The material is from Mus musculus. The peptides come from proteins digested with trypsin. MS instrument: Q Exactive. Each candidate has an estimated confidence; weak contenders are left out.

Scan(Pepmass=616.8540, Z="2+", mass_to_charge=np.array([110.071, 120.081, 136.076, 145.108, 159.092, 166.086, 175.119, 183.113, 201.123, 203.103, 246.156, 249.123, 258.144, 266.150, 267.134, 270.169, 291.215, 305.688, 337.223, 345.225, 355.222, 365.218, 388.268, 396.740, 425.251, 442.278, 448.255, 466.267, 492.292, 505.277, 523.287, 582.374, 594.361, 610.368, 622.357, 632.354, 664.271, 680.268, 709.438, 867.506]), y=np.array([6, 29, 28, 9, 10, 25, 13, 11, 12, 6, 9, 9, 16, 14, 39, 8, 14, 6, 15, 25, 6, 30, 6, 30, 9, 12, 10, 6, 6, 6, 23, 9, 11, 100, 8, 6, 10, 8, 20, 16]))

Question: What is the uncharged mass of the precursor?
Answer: First m/z − 1.00728, then × 2: 1231.693 Da.

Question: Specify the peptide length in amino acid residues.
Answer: Number of residues: 11.

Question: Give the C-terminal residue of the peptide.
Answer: Phenylalanine (F)

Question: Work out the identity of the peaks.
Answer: 166.086 [y1], 267.134 [y2], 246.156 [b1], 345.225 [b2], 442.278 [b3], 610.368 [b5], 709.438 [b6], 867.506 [b8], 249.123 [y2-18], 582.374 [a5], 183.113 [int. VT-18], 201.123 [int. VT], 258.144 [int. VTG], 266.150 [int. PPA], 365.218 [int. VPPA], 466.267 [int. PPAVT], 523.287 [int. PPAVTG], 120.081 [imm. F], 145.108 [whole tag]

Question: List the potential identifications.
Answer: [iTRAQ4plex]-TVPPAVTGVTF
Probability correct: 0.99
Runners-up: none

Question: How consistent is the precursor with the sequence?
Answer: Against the calculated m/z of 616.8540, the error is 0.0 ppm.